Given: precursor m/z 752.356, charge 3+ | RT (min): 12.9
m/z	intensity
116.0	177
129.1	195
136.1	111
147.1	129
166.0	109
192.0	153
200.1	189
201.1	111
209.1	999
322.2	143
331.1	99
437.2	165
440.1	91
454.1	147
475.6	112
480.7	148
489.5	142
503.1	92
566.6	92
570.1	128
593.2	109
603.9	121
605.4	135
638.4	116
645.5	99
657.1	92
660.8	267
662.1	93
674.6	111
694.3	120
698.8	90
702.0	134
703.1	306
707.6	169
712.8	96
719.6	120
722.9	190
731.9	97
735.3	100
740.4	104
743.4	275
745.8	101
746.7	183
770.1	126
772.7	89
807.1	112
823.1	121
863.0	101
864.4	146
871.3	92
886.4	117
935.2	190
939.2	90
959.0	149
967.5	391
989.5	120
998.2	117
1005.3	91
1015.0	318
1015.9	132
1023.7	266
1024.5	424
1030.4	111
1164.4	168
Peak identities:
- y1, 147.1
- y9, 864.4
- y19 2+, 967.5
- b2, 209.1
- b3, 322.2
- b4, 437.2
- b7, 740.4
- b11 2+, 603.9
- b12 2+, 660.8
- y1-H2O, 129.1
- y20-H2O 2+, 1015.0
- b20-H2O 2+, 989.5
Best match: AHLDESSTHLDNAGNTSGSTIK
Match probability: 99%
Alternatives: none found
Mods: none | Molecular formula: C91H147N29O38 | Explained intensity: 30% | Cleavages seen: 8 of 21 | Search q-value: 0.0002 | Residues whose order the peaks leave open: A1-H2, E5-S7, T8-D11, G14-I21

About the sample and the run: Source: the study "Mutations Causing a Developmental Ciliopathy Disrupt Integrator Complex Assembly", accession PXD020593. Organisms in this study: Drosophila melanogaster and Homo sapiens. The sample was digested using trypsin. Data acquired on Orbitrap Fusion. Expect fragment mass errors of up to 0.5 m/z.